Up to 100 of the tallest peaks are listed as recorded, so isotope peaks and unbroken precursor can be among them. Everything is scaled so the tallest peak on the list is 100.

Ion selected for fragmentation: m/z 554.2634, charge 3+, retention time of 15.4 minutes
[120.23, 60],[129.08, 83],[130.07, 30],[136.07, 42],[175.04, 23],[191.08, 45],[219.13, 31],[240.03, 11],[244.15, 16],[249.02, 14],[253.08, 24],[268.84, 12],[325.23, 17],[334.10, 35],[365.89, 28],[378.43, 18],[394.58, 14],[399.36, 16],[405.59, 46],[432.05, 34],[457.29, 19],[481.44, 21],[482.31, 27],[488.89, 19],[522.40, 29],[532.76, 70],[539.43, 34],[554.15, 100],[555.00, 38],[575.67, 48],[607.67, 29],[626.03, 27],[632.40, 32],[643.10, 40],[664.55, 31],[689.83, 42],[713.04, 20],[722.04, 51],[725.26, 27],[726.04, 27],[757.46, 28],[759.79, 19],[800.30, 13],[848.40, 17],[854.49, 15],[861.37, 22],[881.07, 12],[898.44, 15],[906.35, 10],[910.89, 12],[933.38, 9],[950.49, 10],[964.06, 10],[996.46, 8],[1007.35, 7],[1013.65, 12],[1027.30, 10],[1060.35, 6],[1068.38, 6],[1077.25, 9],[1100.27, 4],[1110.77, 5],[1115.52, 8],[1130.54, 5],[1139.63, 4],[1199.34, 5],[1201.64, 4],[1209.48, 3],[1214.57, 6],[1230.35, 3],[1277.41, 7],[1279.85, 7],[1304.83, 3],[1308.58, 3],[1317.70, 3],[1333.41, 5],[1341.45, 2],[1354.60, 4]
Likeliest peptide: FADLHDTPGRM[+15.9949]QEK, high
Molecular formula: C70H109N21O24S
Theoretical neutral mass: 1659.7675 Da
Share of listed intensity explained: 32%
Order not shown by the fragments: D6-T7, P8-R10, M11-K14
Assignments: 120.23 Imm-F, 129.08 y1-H2O, 191.08 a2, 219.13 b2, 334.10 b3, 405.59 y10 3+, 539.43 y9 2+, 607.67 y10 2+, 664.55 y11 2+, 713.04 y12-H2O 2+, 722.04 y12 2+, 757.46 y13 2+, 800.30 b7, 861.37 y7, 1110.77 b10, 1214.57 y10

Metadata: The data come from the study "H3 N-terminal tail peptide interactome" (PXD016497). Origin (species): Xenopus laevis. Digestion protease: trypsin. Which instrument and fragmentation? Orbitrap Fusion and HCD. The fragment scans are low resolution (about ±0.5 m/z).